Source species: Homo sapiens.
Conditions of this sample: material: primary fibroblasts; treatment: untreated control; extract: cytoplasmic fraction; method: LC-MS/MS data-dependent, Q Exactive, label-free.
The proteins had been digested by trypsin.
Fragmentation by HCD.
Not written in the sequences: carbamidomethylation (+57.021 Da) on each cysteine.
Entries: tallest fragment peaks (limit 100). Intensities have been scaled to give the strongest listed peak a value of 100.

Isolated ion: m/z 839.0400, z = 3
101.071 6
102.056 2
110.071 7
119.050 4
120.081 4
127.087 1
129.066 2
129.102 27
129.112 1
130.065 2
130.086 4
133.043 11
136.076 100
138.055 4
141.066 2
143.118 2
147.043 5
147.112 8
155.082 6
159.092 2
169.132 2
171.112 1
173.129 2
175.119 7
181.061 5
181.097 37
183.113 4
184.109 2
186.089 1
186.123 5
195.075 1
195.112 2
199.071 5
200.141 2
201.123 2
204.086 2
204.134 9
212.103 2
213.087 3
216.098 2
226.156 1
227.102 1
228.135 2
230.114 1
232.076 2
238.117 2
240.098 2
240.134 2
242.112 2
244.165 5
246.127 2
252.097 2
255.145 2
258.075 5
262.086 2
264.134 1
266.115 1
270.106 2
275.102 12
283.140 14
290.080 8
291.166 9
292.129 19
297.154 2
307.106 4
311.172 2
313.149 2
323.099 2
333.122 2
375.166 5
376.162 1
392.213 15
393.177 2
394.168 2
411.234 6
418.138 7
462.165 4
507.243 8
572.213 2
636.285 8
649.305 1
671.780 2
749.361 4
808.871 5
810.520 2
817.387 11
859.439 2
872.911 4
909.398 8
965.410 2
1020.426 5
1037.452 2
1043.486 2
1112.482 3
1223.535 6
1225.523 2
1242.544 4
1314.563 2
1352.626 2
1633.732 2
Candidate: YQTACEQPGQKWQCIEDTSGK isolated at M+1 (0.90)
Mods: only the fixed ones
Calculated mass: 2513.0951 Da
Bonds covered: 13 of 20
Residues the ladder does not order: Y1-Q2, A4-Q7, P8-K11
Peaks accounted for:
147.11  y1
204.13  y2
291.17  y3
392.21  y4
507.24  y5
636.29  y6
749.36  y7
909.40  y8
1037.45  y9
1223.54  y10
817.39  y14++
292.13  b2
393.18  b3
1112.48  b18++
129.10  y1-H2O
130.09  y1-NH3
186.12  y2-H2O
1020.43  y9-NH3
808.87  y14-NH3++
872.91  y15-NH3++
275.10  b2-NH3
375.17  b3-H2O
264.13  a2
127.09  internal PG-CO
155.08  internal PG
186.09  internal GQ
212.10  internal QT-H2O
230.11  internal QT
232.08  internal AC
262.09  internal CE-CO
283.14  internal QPG
290.08  internal CE
333.12  internal TAC
411.23  internal PGQK
418.14  internal CEQ
462.17  internal TACE
101.07  immonium Q
102.06  immonium E
133.04  immonium C(cam)
136.08  immonium Y
159.09  immonium W